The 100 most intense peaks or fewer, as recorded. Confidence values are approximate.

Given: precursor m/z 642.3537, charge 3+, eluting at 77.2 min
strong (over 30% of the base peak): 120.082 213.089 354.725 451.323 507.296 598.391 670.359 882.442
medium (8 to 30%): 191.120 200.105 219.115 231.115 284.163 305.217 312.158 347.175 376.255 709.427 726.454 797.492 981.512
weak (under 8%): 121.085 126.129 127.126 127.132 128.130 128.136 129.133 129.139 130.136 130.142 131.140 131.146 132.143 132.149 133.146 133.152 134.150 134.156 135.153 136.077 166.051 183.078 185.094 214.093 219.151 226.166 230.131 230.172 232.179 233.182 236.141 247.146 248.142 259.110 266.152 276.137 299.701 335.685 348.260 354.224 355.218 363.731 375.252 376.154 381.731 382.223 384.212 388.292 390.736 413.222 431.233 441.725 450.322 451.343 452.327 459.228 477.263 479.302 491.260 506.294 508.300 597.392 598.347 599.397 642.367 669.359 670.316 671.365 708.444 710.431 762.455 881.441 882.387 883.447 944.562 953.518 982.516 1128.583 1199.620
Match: (+304.21)-AMYPDVFAQFK(+304.21) (almost certain)
Calculated monoisotopic mass: 1924.0414 Da
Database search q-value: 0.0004
Neutral mass: 1924.039 Da
Order taken from the database: P4-D5
Peak identities: imm F (120.08), imm F 13C (121.09), reporter (126.13), reporter (127.13), reporter (127.13), reporter (128.13), reporter (128.14), reporter (129.13), reporter (129.14), reporter (130.14), reporter (130.14), reporter (131.14), reporter (131.15), reporter (132.14), reporter (132.15), reporter (133.15), reporter (133.15), reporter (134.15), reporter (134.16), reporter (135.15), imm Y (136.08), int PD-CO (185.09), int FA-CO (191.12), int AQ (200.11), int PD (213.09), int PD 13C (214.09), int FA (219.12), int VF-CO (219.15), y1 2+ (226.17), int VF (247.15), int QF-CO (248.14), int QF (276.14), y2 2+ (299.70), whole tag (305.22), int PDV (312.16), int FAQ (347.18), a1 (348.26), y3-NH3 2+ (355.22), y3 2+ (363.73), int YPD (376.15), b1 (376.26), y4-NH3 2+ (390.74), y1 (451.32), y1 13C (452.33), int PDVF (459.23), a2 (479.30), b2 (507.30), b2 13C (508.30), y2 (598.39), y2 13C (599.40), b3 (670.36), b3 13C (671.37), y3-H2O (708.44), y3-NH3 (709.43), y3-NH3 13C (710.43), y3 (726.45), y4 (797.49), b5 (882.44), b5 13C (883.45), y5 (944.56), a6 (953.52), b6 (981.51), b6 13C (982.52), b7 (1128.58), b8 (1199.62)

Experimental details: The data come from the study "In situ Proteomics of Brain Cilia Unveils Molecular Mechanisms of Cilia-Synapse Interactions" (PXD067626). The origin of the sample is Mus musculus. Experimental condition: extract: streptavidin-enriched biotinylated proteins; fraction: fraction 10. The peptides result from digestion with trypsin. Fragment ions were generated by HCD.